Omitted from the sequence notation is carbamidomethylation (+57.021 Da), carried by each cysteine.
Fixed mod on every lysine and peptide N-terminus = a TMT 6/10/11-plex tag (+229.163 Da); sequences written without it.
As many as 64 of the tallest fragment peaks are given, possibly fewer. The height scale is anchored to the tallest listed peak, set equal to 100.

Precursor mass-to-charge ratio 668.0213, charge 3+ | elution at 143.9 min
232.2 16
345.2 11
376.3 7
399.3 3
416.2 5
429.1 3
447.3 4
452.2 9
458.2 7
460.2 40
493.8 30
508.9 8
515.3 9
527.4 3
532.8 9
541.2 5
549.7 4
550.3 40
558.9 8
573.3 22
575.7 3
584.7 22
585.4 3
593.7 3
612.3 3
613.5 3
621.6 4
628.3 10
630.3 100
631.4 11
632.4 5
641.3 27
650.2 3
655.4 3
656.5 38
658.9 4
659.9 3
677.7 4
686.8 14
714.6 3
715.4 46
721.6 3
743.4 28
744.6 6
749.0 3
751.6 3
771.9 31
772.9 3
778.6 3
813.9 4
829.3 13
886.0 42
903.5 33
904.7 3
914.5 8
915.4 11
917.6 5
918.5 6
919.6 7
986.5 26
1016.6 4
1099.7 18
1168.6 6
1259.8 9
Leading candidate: DAVLDGDALCIGLDIGR
Conf.: 99%
Alternative assignments: none found
Modifications: only the fixed ones
Explained intensity: 58%
Bonds covered: 11 of 16
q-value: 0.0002
Protein: VWFA domain-containing protein (PAPYR_6482, A0ABQ8UMG1)
Species: Paratrimastix pyriformis
Neutral mass: 2001.042 Da
Residues the ladder does not order: D1-A2, D5-D7, C10-I11, D14-I15
Peak annotations:
232.2 16 y2
345.2 11 y3 or b1
376.3 7 n/a
399.3 3 n/a
416.2 5 b2
429.1 3 n/a
447.3 4 n/a
452.2 9 y8++
458.2 7 n/a
460.2 40 y4
493.8 30 b8++
508.9 8 y9++
515.3 9 b3
527.4 3 n/a
532.8 9 n/a
541.2 5 n/a
549.7 4 n/a
550.3 40 b9++
558.9 8 n/a
573.3 22 y5
575.7 3 n/a
584.7 22 n/a
585.4 3 n/a
593.7 3 n/a
612.3 3 y6-H2O
613.5 3 n/a
621.6 4 n/a
628.3 10 b4
630.3 100 n/a
631.4 11 n/a
632.4 5 n/a
641.3 27 n/a
650.2 3 n/a
655.4 3 n/a
656.5 38 n/a
658.9 4 n/a
659.9 3 n/a
677.7 4 n/a
686.8 14 b11++
714.6 3 n/a
715.4 46 b12++
721.6 3 n/a
743.4 28 b5 or y7
744.6 6 n/a
749.0 3 n/a
751.6 3 n/a
771.9 31 b13++
772.9 3 n/a
778.6 3 n/a
813.9 4 n/a
829.3 13 y16++ or b14++
886.0 42 b15++
903.5 33 y8
904.7 3 y8 isotope
914.5 8 b16++
915.4 11 b7
917.6 5 n/a
918.5 6 n/a
919.6 7 n/a
986.5 26 b8
1016.6 4 y9
1099.7 18 b9
1168.6 6 n/a
1259.8 9 n/a

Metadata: Sampled organism(s): Paratrimastix pyriformis. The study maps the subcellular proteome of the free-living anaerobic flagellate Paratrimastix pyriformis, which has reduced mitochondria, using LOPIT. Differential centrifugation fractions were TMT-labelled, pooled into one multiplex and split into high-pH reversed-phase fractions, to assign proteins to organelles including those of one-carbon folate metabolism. Sample details: material: cells; tmt channels: differential centrifugation subcellular fractions (LOPIT). Proteins were subjected to digestion with trypsin. These are CID spectra acquired on Orbitrap Fusion. Fragment m/z values are accurate only to about 0.5.